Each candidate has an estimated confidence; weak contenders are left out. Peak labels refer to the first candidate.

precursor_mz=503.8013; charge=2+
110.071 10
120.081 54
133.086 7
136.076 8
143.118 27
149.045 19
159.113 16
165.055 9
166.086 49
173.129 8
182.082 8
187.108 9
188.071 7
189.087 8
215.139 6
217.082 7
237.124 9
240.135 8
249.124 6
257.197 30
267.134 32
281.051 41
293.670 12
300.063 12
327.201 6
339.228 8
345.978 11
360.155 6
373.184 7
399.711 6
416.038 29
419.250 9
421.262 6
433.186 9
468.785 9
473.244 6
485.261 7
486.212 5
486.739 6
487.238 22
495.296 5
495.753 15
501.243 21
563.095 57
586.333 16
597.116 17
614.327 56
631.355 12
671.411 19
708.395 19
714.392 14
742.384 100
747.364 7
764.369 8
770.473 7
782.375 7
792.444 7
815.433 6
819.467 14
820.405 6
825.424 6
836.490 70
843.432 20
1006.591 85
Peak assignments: 120.08: imm(F) | 143.12: a2 | 166.09: y1 | 237.12: y2 | 421.26: b8 2+ | 708.40: y6 | 770.47: b7 | 819.47: y7-NH3 | 836.49: y7 | 1006.59: precursor
Proposed sequence: AVKEKITAF (probable)
Modified residues: none
Formula: C47H79N11O13
Theoretical neutral mass: 1005.5859 Da
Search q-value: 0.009
Taxon: Homo sapiens
Precursor neutral mass: 1005.588 Da
Probably mixed in: SERQLQTF/2 at m/z 504.76, with 217.08: b2 | 267.13: y2 | 373.18: b3 | 501.24: b4 | 614.33: b5 | 742.38: b6 | 843.43: b7

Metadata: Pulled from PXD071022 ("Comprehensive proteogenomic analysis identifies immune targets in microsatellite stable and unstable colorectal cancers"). Sample species: Homo sapiens. No enzymatic digestion preceded the measurement of these peptides. MS/MS acquired on Orbitrap Ascend.